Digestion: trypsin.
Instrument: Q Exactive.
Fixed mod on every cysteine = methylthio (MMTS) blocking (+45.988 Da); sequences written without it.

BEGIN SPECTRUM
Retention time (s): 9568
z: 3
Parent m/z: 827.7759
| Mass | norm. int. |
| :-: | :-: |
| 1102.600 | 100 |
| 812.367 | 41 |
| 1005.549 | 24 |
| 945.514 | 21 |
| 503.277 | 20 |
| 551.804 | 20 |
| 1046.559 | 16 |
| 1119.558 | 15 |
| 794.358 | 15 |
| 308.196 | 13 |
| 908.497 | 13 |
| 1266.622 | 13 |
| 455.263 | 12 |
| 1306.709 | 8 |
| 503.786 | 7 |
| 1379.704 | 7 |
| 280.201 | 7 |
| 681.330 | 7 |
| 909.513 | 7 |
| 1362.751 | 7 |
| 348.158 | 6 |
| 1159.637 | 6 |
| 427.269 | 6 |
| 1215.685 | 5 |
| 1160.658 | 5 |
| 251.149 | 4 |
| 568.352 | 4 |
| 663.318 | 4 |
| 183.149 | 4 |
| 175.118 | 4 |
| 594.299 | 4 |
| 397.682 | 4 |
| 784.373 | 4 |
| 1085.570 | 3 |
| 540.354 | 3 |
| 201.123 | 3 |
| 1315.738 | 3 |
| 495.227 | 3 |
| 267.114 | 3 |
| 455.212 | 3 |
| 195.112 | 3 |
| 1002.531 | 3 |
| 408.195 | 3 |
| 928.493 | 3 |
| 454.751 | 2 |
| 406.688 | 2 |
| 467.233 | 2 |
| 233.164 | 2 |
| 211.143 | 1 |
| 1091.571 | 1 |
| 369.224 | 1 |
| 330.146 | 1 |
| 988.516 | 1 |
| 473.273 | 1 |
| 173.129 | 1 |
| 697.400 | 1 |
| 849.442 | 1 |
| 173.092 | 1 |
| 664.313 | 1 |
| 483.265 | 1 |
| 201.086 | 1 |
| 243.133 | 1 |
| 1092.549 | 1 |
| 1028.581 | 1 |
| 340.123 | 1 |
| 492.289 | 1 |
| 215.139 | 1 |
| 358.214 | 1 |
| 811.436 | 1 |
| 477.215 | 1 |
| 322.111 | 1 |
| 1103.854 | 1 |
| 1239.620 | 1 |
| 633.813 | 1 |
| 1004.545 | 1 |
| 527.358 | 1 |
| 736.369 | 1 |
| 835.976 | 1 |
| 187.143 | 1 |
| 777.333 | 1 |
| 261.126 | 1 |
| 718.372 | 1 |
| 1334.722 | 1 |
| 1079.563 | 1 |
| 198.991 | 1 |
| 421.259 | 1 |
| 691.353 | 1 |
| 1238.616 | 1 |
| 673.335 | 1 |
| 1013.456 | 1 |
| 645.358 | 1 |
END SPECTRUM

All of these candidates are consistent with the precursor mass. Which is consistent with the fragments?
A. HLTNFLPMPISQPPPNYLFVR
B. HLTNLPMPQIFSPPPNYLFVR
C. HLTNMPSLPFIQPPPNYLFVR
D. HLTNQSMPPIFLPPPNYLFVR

Answer: D (HLTNQSMPPIFLPPPNYLFVR). Number of matched b and y ions: 12 for A, 12 for B, 12 for C and 22 for D.

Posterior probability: 99%
What each peak is: {"175.12": "y1", "183.15": "int(PI-CO)", "187.14": "int(LT-CO)", "195.11": "int(PP)", "211.14": "int(PI)", "215.14": "int(LT)", "251.15": "b2", "308.20": "int(PPI)", "358.21": "int(PIF)", "397.68": "b7-H2O²⁺", "406.69": "b7²⁺", "421.26": "y3", "454.75": "y7²⁺", "455.21": "b8²⁺", "455.26": "int(PPIF)", "495.23": "b9-NH3²⁺", "503.28": "y8²⁺", "551.80": "y9²⁺", "594.30": "b5", "633.81": "b11²⁺", "663.32": "b6-H2O", "681.33": "b6", "697.40": "y5", "784.37": "a7", "794.36": "b7-H2O", "811.44": "y6", "812.37": "b7", "908.50": "y7", "988.52": "y8-NH3", "1005.55": "y8", "1085.57": "y9-NH3", "1102.60": "y9", "1119.56": "b10", "1215.69": "y10", "1266.62": "b11", "1362.75": "y11", "1379.70": "b12"}